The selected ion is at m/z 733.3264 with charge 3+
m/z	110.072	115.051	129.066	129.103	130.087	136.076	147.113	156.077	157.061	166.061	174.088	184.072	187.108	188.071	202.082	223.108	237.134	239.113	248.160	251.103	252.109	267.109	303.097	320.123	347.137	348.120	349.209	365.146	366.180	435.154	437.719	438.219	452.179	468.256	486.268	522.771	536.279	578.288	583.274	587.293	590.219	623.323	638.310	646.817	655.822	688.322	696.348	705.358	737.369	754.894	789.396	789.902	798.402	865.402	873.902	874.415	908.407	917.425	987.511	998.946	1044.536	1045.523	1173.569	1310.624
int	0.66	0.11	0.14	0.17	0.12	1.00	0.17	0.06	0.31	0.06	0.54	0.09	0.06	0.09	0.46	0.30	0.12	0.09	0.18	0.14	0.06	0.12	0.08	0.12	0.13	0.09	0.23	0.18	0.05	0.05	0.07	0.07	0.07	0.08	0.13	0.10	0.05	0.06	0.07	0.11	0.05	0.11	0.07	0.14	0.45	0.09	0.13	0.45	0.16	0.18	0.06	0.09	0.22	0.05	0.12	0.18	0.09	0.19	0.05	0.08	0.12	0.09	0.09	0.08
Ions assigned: immonium H at 110.072 | y1-H2O at 129.103 | y1-NH3 at 130.087 | immonium Y at 136.076 | y1 at 147.113 | a2 at 174.088 | b2-H2O at 184.072 | internal-SV at 187.108 | b2 at 202.082 | internal-SY-CO at 223.108 | internal-VH at 237.134 | internal-HT at 239.113 | y2 at 248.160 | internal-SY at 251.103 | internal-HN at 252.109 | internal-HE at 267.109 | b3-H2O at 347.137 | b3-NH3 at 348.120 | y3 at 349.209 | b3 at 365.146 | internal-VHE at 366.180 | b4-NH3 at 435.154 | y7 2+ at 437.719 | y7 2+ M+1 at 438.219 | b4 at 452.179 | y4-H2O at 468.256 | y4 at 486.268 | y9 2+ at 522.771 | y10-H2O 2+ at 578.288 | y10 2+ at 587.293 | y5 at 623.323 | y11-H2O 2+ at 646.817 | y11 2+ at 655.822 | y12-H2O 2+ at 696.348 | y12 2+ at 705.358 | y6 at 737.369 | y13 2+ at 754.894 | y14-H2O 2+ at 789.396 | y14-NH3 2+ at 789.902 | y14 2+ at 798.402 | y15-NH3 2+ at 865.402 | y15 2+ at 873.902 | y16-H2O 2+ at 908.407 | y16 2+ at 917.425 | y8 at 987.511 | y17 2+ at 998.946 | y9 at 1044.536 | y10 at 1173.569 | y11 at 1310.624
Peptide: NSYSC[+47.9847]SVVHEGLHNHHTTK (probable)
Modifications: trioxidation on C5 | Elemental formula: C90H136N30O33S | Mass error: -1.5 ppm | Bonds covered: 17 of 18 | Measured neutral mass: 2196.957 Da | Residues whose order the peaks leave open: N1-S2

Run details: Cleaved with trypsin. MS/MS on Q Exactive HF, fragmentation by HCD.